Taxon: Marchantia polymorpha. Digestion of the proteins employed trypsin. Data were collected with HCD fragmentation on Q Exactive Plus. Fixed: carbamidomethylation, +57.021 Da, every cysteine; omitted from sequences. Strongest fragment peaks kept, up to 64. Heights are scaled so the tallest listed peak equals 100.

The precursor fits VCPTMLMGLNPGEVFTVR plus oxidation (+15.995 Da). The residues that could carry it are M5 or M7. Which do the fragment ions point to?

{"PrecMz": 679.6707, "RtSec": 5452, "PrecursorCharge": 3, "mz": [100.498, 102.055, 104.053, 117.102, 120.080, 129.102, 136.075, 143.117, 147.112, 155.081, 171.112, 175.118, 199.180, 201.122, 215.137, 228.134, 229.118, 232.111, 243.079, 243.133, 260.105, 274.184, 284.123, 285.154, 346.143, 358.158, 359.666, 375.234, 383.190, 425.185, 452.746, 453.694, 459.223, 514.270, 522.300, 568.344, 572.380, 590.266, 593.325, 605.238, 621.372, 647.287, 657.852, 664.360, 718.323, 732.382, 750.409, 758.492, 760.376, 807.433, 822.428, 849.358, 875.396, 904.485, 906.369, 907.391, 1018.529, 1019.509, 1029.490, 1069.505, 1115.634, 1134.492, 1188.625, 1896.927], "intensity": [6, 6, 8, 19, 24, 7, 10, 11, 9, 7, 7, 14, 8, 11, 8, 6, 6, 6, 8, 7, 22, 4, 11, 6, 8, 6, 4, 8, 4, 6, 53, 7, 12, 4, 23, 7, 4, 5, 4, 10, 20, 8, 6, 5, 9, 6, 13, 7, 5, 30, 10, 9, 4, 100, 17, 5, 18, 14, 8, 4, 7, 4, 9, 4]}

Take b5 at 605.238 and b6 at 718.323: this evidence fits M5 and not M7. Assigned site M5: VCPTM[Oxidation]LMGLNPGEVFTVR.

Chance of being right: 0.99
Peak annotations: [(175.118, "y1"), (274.184, "y2"), (375.234, "y3"), (522.300, "y4"), (621.372, "y5"), (750.409, "y6"), (807.433, "y7"), (904.485, "y8"), (452.746, "y8^2"), (1018.529, "y9"), (1188.625, "y11"), (260.105, "b2"), (605.238, "b5"), (718.323, "b6"), (849.358, "b7"), (1069.505, "b10-64"), (232.111, "a2"), (143.117, "internal GL-28"), (155.081, "internal PG"), (171.112, "internal GL"), (201.122, "internal TV"), (228.134, "internal LN"), (229.118, "internal EV"), (284.123, "internal PGE"), (285.154, "internal GLN"), (346.143, "internal PTM[Oxidation]"), (383.190, "internal PGEV"), (459.223, "internal PTM[Oxidation]L"), (590.266, "internal PTM[Oxidation]LM"), (647.287, "internal PTM[Oxidation]LMG"), (102.055, "imm. E"), (104.053, "imm. M"), (120.080, "imm. F")]